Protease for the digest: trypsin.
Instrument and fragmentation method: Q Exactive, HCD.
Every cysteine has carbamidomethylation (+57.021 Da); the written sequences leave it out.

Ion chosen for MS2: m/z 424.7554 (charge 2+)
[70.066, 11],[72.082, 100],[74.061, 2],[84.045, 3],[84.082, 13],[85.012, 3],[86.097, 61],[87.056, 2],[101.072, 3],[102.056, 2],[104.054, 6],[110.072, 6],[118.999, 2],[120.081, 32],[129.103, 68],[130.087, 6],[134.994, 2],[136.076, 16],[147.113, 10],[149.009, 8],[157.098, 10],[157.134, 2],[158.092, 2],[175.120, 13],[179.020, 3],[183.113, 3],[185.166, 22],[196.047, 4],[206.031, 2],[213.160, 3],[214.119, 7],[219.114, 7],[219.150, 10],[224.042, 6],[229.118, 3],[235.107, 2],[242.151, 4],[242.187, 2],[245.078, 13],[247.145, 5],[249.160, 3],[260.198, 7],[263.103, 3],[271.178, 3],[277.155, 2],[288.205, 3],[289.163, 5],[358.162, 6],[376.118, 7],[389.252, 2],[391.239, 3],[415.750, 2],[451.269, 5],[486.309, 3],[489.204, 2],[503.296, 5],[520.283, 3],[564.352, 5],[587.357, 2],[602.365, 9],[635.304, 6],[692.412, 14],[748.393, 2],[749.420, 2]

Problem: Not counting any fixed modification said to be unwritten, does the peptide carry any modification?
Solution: None.

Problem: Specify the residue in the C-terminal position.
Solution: Arginine, i.e. R.

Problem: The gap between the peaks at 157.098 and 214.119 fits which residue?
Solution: A residue mass of 57.021, that of glycine (G), matches the observed gap of 57.021.

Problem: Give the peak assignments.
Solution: y1 +R = 175.12; y2 +I = 288.21; y3 +Y = 451.27; y4 +L = 564.35; y6 +GA = 692.41; b2 +GV = 157.10; b3 +G = 214.12; y1-NH3 = 158.09; y2-NH3 = 271.18; a2 = 129.10; parent-H2O²⁺ = 415.75; internal GAL = 242.15; internal LY-CO = 249.16; internal LY = 277.16; imm V = 72.08; imm L/I = 86.10; imm Y = 136.08

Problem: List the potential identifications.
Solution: GVGALYIR
P(correct): 0.99